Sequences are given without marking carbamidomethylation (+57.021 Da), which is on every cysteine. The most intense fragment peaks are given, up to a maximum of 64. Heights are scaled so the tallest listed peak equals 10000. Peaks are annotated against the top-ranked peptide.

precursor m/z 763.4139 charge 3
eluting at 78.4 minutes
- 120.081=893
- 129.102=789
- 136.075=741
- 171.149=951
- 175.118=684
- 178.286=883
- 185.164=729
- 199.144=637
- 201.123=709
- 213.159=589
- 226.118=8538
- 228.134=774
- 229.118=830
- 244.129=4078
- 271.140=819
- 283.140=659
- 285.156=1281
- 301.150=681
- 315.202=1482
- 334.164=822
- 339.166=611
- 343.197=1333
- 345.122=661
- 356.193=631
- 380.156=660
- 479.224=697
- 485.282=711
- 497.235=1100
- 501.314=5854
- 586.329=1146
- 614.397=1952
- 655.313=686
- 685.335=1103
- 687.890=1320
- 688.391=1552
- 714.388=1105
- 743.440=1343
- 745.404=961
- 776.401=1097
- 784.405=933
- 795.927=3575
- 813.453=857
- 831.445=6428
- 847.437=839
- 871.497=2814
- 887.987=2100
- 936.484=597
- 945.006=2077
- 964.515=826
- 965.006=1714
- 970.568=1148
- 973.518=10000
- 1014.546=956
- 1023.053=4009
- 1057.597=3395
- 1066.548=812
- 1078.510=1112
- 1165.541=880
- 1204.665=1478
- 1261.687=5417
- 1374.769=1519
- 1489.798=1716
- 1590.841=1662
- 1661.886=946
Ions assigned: 120.081 is imm. F | 129.102 is y1-H2O | 171.149 is int(VV-CO) | 199.144 is int(VV) | 201.123 is int(DL-CO) | 226.118 is b3-H2O | 228.134 is int(NL) | 229.118 is int(DL) | 244.129 is b3 | 271.140 is int(VGN) | 285.156 is int(GNL) | 315.202 is a4 | 343.197 is b4 | 356.193 is int(GNLA) | 497.235 is b6-NH3 | 501.314 is y4 | 614.397 is y5 | 687.890 is y12²⁺ | 688.391 is y12²⁺ iso1 | 743.440 is y6 | 745.404 is y13²⁺ | 795.927 is y14²⁺ | 831.445 is y15²⁺ | 871.497 is y7 | 887.987 is y16²⁺ | 945.006 is y17²⁺ | 964.515 is y18-H2O²⁺ | 965.006 is y18-NH3²⁺ | 970.568 is y8 | 973.518 is y18²⁺ | 1014.546 is y19-NH3²⁺ | 1023.053 is y19²⁺ | 1057.597 is y9 | 1066.548 is b12-H2O | 1204.665 is y10 | 1261.687 is y11 | 1374.769 is y12 | 1489.798 is y13 | 1590.841 is y14 | 1661.886 is y15
Candidates: {"GSVVGNLATDLGFSVQELPTRK": "99%"}
Mods: none
Elemental formula: C100H166N28O33
Monoisotopic mass: 2287.2172 Da
Intensity explained: 82%
Bond coverage: 16 of 21
Order not shown by the fragments: G1-V3, P19-K22

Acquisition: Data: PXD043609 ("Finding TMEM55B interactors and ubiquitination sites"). Species: Homo sapiens. The sample: strain: U2OS; material: cells; genotype: overexpression of TMEM55B-GFP; extract: GFP immunoprecipitation, gel bands. Peptides were generated by digestion with trypsin. Tandem mass spectra were obtained on Orbitrap Fusion Lumos by means of HCD fragmentation.